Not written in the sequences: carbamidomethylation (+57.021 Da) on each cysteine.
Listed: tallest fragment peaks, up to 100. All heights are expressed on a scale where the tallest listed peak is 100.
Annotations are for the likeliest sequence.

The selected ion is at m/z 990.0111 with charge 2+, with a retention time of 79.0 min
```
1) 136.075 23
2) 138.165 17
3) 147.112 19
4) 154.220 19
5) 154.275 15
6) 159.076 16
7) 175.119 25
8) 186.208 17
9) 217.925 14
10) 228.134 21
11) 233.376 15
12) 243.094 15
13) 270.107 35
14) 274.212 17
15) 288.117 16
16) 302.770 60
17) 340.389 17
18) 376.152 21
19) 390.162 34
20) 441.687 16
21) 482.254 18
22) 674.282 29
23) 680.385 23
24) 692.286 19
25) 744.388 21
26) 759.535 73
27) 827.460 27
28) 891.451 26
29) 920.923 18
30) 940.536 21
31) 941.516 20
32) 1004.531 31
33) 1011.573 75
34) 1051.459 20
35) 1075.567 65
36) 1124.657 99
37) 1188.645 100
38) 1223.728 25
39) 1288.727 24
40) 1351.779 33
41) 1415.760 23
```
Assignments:
159.08  b2
175.12  y1
228.13  int. GAV
270.11  b3-H2O
288.12  b3
674.28  b7-H2O
680.39  y6-CH4SO
692.29  b7
744.39  y6
891.45  y7
940.54  y8-CH4SO
1004.53  y8
1011.57  y9-CH4SO
1075.57  y9
1124.66  y10-CH4SO
1188.65  y10
1223.73  y11-CH4SO
1351.78  y13-CH4SO
1415.76  y13
Peptide matches:
1) GTEFEGAVIALFHLM(+15.99)ATR (firm, 99%)
Calculated mass: 1977.9982 Da; Error: +4.8 ppm; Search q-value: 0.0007; Order not shown by the fragments: G1-T2, F4-E5, G6-A7, H13-T17

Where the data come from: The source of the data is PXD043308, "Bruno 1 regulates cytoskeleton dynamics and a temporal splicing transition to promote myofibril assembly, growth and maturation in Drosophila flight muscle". Organism: Drosophila melanogaster. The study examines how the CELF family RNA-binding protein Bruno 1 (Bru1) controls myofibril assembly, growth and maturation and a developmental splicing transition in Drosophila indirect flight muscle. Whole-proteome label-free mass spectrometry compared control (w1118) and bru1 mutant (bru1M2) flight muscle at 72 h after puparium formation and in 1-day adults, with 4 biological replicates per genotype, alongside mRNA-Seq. Sample details: material: flight muscle. Proteins were proteolysed with trypsin. Instrument: Q Exactive HF (fragmentation by HCD).